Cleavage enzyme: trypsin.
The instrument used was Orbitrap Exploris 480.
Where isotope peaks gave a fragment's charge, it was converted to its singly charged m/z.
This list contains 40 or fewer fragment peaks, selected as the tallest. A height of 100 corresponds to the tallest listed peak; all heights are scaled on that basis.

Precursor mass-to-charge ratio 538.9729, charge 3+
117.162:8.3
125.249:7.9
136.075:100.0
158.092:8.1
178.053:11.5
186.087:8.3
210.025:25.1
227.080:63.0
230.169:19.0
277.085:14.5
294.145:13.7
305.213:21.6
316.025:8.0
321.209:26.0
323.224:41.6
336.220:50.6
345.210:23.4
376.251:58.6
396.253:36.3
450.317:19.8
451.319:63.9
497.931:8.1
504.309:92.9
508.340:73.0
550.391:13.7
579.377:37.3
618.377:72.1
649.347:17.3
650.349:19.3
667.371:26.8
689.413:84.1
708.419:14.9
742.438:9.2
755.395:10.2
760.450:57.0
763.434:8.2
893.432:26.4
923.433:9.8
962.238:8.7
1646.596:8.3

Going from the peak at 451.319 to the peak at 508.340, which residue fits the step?
Gap 57.021: glycine (G), residue mass 57.021.

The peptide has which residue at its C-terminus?
The residue is lysine (K).

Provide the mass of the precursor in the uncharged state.
It comes to 1613.897 Da, via (m/z − 1.00728) × 3.

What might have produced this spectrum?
{"(+304.21)-ALEAAM(+15.99)EAGK(+304.21)": "99%"}

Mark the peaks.
305.213  intact tag
376.251  b1
451.319  y1
508.340  y2
579.377  y3
618.377  b3
689.413  b4
708.419  y4
742.438  b5-H2O
760.450  b5

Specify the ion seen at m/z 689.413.
The peak at m/z 689.413 belongs to b4, i.e. the first 4 residues (ALEA), charge 1+.

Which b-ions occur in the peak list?
b1, b3, b4 and b5.

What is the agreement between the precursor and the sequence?
Calculation gives m/z 538.9721, hence an error of +1.5 ppm.

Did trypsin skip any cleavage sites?
None present.